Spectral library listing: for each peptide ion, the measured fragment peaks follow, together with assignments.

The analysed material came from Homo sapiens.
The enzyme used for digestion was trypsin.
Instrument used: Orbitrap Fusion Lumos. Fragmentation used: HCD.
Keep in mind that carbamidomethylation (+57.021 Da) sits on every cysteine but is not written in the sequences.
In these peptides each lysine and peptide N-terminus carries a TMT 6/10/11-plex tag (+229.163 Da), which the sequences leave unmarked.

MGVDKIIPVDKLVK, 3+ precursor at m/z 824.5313
110.071 29
120.080 35
133.043 5
136.075 27
139.658 4
140.196 4
145.829 4
146.764 4
157.133 9
159.091 9
161.929 5
162.874 4
173.150 4
175.119 12
175.156 7
178.327 87
185.092 7
185.129 5
186.152 7
188.157 6
203.102 31
213.088 5
226.118 6
229.165 7
230.170 100 "cleaved tag"
231.098 61
233.165 15
239.111 6
261.160 13
329.145 6
344.184 36
361.211 6 "b1"
367.580 5
373.195 6
376.278 30 "y1"
414.236 5
433.299 24
447.320 6
456.281 6
473.346 47 "y4++"
475.346 16 "y2"
495.304 9 "b5++"
517.299 6 "b3"
537.841 12
551.341 6
551.838 35 "b6++"
593.330 31
594.387 7
607.884 6
608.382 45 "b7++"
614.094 13
628.923 29 "y7++"
632.329 24 "b4"
685.463 7 "y8++"
713.859 7
756.395 43
763.956 7 "b10++"
773.166 9
782.500 6 "internal PVDKL"
818.542 8 "p-H2O+++"
828.455 6
833.428 6
834.475 6
855.465 14
865.437 7
920.638 16 "y10++"
925.975 6
942.592 11 "b11++"
945.693 21 "y4"
946.511 6
985.145 8
989.583 18 "b5"
999.129 10 "b12++"
1002.528 15
1048.664 8 "b13++"
1056.188 13 "y13++"
1060.707 7 "y5"
1101.696 8
1102.671 17 "b6"
1121.698 7
1130.581 8
1132.582 13
1149.228 6
1157.253 7
1157.730 39
1187.612 19
1215.763 22 "b7"
1256.840 43 "y7"
1288.648 9
1289.647 12
Conf.: 0.99

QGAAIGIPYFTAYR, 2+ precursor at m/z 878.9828
110.071 13
110.134 3
111.882 3
114.640 3
115.096 4
116.030 3
118.659 3
120.081 12 "imm. F"
120.091 3
136.075 19 "imm. Y"
157.132 5
158.091 6 "y1-NH3"
158.624 4
168.480 4
173.149 10
175.118 37 "y1"
175.156 6
178.328 79
186.153 6
199.070 5
230.170 100 "cleaved tag"
233.127 11 "internal PY-CO"
248.180 11
261.123 15 "internal PY"
313.242 6
321.156 11 "y2-NH3"
329.230 5
330.234 23 "a1"
358.137 6
358.229 27 "b1"
376.277 18
408.192 13 "internal PYF"
415.193 6
415.251 18 "b2"
420.760 5
458.293 18 "a3"
486.287 34 "b3"
489.250 13
491.230 12
493.242 6 "y4-NH3"
509.243 9 "internal PYFT"
510.269 7 "y4"
529.328 8 "a4"
539.331 7
556.810 10
557.322 54 "b4"
560.289 13
604.361 6
607.333 6
613.340 7
631.325 25
670.407 20 "b5"
702.395 19
727.427 91 "b6"
744.413 14
791.446 6
792.449 8
808.449 6
812.522 18 "a7"
840.514 58 "b7"
856.971 10
869.989 8 "p-H2O++"
870.471 8 "p-NH3++"
900.423 12 "y7-NH3"
917.451 60 "y7"
958.503 7
1030.521 7 "y8"
1087.557 37 "y9"
1100.633 7 "b9"
1200.640 24 "y10"
1271.689 15 "y11"
1342.700 10 "y12"
1399.731 39 "y13"
1527.783 15
1584.829 7
1599.826 16
1601.837 42
Conf.: 0.99